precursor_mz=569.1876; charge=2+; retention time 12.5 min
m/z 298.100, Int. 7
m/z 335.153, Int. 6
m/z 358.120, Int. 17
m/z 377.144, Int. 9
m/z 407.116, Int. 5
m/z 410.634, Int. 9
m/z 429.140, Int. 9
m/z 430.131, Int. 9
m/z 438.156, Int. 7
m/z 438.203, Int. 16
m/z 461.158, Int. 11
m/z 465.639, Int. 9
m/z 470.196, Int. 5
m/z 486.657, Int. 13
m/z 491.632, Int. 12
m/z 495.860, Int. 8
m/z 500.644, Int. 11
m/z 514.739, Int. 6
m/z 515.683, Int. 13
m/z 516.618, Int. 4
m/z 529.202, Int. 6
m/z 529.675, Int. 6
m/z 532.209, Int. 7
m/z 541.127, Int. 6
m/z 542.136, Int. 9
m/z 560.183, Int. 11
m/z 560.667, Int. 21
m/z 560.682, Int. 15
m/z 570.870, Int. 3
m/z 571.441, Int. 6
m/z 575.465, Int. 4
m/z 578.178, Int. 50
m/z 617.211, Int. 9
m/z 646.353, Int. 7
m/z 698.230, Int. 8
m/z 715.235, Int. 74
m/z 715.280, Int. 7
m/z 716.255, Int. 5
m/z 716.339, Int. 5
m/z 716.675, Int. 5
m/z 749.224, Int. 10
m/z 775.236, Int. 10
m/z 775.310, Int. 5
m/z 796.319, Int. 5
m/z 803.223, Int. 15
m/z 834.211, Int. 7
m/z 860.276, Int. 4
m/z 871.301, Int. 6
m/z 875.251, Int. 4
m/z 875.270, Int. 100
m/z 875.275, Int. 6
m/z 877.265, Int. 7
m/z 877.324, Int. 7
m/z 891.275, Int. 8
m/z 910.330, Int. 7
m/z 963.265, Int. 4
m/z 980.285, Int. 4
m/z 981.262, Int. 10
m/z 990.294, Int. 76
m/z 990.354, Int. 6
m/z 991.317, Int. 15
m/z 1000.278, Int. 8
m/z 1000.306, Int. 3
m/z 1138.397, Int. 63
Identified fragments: {"335.153": "y2 +C[+57.0215]R", "578.178": "y3 +Y[+79.9663]", "715.235": "y4 +H", "358.120": "y4++", "875.270": "y5 +C[+57.0215]", "990.294": "y6 +D", "560.183": "b4", "803.223": "b5 +Y[+79.9663]", "963.265": "b6 +C[+57.0215]", "560.667": "prec-NH3++", "541.127": "internal C[+57.0215]HY[+79.9663]"}
Interpretation: FDC[+57.0215]HY[+79.9663]C[+57.0215]R [99%]
Formula: C44H61N14O16PS2; Monoisotopic mass: 1136.3569 Da; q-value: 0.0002; Organism: Homo sapiens; Residues the ladder does not order: none

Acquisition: The sample under study is from Homo sapiens. Conditions of this sample: strain: HEK293T; material: cell lysate; extract: TiO2 phosphopeptide enrichment. Protease used: trypsin.